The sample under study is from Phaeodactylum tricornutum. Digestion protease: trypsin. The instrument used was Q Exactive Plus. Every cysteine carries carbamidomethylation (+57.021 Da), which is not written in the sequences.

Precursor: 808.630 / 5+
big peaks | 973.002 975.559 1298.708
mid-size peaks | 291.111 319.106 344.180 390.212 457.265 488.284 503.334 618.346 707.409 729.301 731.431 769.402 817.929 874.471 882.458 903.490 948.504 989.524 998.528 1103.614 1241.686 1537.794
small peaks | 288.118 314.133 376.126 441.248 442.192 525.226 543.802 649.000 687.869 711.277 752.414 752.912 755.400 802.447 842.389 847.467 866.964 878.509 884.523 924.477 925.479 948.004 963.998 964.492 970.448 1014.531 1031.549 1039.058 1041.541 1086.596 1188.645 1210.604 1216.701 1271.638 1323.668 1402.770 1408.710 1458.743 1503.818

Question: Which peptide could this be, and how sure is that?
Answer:
  TIEIIHPLDRDAYPIFTVPDTQTGEIQPFLDSLRK (confidence 99%)

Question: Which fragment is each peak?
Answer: int. TGE 288.12; int. PDT 314.13; b3 344.18; int. PDTQ 442.19; b4 457.27; y8^2 488.28; y4 503.33; y9-17^2 543.80; y17^3 649.00; b12^2 687.87; b6 707.41; y13^2 752.41; y13^2 13C 752.91; b13^2 769.40; b14^2 817.93; y15^2 866.96; b15^2 874.47; y7 878.51; y16^2 924.48; b16^2 948.00; b16^2 13C 948.50; y17-18^2 964.00; y17-17^2 964.49; y17^2 973.00; y8 975.56; b17-18^2 989.52; b17^2 998.53; b18-18^2 1039.06; y9-17 1086.60; y9 1103.61; y10 1216.70; y12 1402.77; y13 1503.82; b13 1537.79

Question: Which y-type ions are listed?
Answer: y4, y7, y8, y9, y10, y12, y13, y15, y16 and y17.